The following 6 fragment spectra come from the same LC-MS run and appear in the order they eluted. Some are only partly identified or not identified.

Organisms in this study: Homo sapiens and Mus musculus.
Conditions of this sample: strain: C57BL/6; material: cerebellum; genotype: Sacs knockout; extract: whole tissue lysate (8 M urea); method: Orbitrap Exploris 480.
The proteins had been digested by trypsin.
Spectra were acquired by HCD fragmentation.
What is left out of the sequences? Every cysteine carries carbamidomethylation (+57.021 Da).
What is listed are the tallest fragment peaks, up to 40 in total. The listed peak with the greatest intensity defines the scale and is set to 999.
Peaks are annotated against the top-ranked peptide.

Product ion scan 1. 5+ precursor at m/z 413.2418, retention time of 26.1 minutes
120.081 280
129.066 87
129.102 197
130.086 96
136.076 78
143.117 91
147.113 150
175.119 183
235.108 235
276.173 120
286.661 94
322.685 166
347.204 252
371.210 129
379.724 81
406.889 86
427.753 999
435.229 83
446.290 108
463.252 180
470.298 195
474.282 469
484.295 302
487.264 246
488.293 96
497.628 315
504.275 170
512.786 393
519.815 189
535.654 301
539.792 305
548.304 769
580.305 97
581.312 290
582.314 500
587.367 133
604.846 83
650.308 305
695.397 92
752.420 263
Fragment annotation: nothing assigned
Sequence: unknown

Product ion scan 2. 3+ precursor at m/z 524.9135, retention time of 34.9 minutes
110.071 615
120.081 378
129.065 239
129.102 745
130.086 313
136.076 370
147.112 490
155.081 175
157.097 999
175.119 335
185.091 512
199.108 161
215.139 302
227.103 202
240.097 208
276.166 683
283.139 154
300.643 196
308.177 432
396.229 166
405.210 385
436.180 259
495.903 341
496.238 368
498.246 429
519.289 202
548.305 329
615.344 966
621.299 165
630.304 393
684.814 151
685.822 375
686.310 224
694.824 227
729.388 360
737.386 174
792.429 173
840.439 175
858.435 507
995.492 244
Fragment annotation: nothing assigned
Sequence: no peptide assigned

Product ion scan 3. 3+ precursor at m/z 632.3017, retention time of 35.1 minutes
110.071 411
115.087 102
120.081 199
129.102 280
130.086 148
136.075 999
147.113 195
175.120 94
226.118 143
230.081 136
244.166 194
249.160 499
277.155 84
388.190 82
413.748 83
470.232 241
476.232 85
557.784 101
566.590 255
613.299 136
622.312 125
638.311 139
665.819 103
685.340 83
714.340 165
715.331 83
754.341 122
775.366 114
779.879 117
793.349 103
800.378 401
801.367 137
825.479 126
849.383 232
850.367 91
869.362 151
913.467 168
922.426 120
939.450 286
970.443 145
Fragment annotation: 147.11 = y1 | 754.34 = y7 | 869.36 = y8 | 685.34 = b7 | 800.38 = b8 | 913.47 = b9 | 714.34 = b14^2 | 129.10 = y1-H2O | 130.09 = y1-NH3 | 136.08 = imm(Y)
Sequence: KPEVSGSDILDNN[Deamidated]GTYGK
Confidence in the match: 0.70
Next best: KPEVSGSDILDN[Deamidated]NGTYGK - 0.15
Same sequence; the site is what is uncertain.

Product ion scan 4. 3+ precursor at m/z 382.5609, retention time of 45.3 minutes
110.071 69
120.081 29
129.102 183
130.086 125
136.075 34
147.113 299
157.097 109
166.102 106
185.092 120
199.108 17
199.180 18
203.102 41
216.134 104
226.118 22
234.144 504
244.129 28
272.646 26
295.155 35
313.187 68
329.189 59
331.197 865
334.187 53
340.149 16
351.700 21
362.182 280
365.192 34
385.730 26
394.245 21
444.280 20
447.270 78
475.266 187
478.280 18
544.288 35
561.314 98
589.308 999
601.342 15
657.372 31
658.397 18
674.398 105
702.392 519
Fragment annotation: 147.11 = y1 | 234.14 = y2 | 331.20 = y3 | 166.10 = y3^2 | 444.28 = y4 | 362.18 = b3 | 475.27 = b4 | 589.31 = b5 | 295.16 = b5^2 | 702.39 = b6 | 351.70 = b6^2 | 129.10 = y1-H2O | 130.09 = y1-NH3 | 216.13 = y2-H2O | 313.19 = y3-H2O | 157.10 = y3-H2O^2 | 334.19 = a3 | 447.27 = a4 | 561.31 = a5 | 674.40 = a6 | 185.09 = int(PS) | 365.19 = int(HIN) | 478.28 = int(LHIN) | 110.07 = imm(H)
Sequence: [Glu->pyro-Glu]-ELHINLIPSK
Confidence in the match: 0.75
Next best: none in contention

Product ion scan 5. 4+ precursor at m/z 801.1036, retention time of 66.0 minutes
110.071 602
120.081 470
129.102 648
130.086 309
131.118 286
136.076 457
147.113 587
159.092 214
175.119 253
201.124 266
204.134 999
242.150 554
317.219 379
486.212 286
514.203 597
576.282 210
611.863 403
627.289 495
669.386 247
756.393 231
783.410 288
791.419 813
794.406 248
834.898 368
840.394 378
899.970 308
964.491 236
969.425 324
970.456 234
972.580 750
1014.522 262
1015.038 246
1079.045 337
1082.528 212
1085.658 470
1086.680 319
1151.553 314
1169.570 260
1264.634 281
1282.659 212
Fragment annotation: 147.11 = y1 | 576.28 = y4 | 627.29 = y15^3 | 129.10 = y1-H2O | 130.09 = y1-NH3 | 120.08 = imm(F) | 159.09 = imm(W)
Sequence: GFPEDSNETTMLIQDEDDLEM[Oxidation]AKDWQK
Confidence in the match: 0.25
Next best: none in contention

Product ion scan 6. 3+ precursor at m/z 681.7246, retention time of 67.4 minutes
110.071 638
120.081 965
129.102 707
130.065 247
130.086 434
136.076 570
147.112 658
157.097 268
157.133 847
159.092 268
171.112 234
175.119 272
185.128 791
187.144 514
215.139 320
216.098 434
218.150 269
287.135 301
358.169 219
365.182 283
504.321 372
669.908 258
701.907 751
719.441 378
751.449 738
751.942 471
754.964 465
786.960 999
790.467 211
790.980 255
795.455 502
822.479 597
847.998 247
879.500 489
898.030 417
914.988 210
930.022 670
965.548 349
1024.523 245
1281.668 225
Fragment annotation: 147.11 = y1 | 218.15 = y2 | 365.18 = y3 | 701.91 = y12^2 | 786.96 = y14^2 | 822.48 = y15^2 | 879.50 = y16^2 | 930.02 = y17^2 | 965.55 = y18^2 | 185.13 = b2 | 129.10 = y1-H2O | 130.09 = y1-NH3 | 669.91 = y12-CH4SO^2 | 754.96 = y14-CH4SO^2 | 898.03 = y17-CH4SO^2 | 157.13 = a2 | 171.11 = int(AV) | 216.10 = int(TN) | 287.14 = int(ATN) | 358.17 = int(ATNA)
Sequence: LATNAAVTVLRVDQIIM[Oxidation]AK
Confidence in the match: 0.99
Next best: none in contention
Modifications: oxidation on M17 | Calculated mass: 2042.1558 Da | Cleavages seen: 9 of 18